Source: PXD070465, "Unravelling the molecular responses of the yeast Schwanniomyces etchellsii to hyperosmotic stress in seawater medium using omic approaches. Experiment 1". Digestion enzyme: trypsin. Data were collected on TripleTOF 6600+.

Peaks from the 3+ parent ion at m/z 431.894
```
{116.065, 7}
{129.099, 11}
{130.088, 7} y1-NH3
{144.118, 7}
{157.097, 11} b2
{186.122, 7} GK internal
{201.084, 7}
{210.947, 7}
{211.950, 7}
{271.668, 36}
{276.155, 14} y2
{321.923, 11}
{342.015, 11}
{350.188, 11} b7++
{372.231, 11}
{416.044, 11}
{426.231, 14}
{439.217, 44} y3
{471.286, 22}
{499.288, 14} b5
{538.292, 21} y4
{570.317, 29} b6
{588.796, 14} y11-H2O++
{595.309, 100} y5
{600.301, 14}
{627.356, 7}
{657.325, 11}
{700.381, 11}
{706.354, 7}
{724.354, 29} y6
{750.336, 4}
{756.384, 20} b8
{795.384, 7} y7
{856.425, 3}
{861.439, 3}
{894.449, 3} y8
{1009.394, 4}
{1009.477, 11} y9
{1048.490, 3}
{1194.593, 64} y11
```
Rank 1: VGKDVAEGVYEK (prob. 0.99)
Formula: C57H92N14O20; Explained intensity: 64%; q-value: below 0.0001; Observed mass: 1292.660 Da; Residues the ladder does not order: E11-K12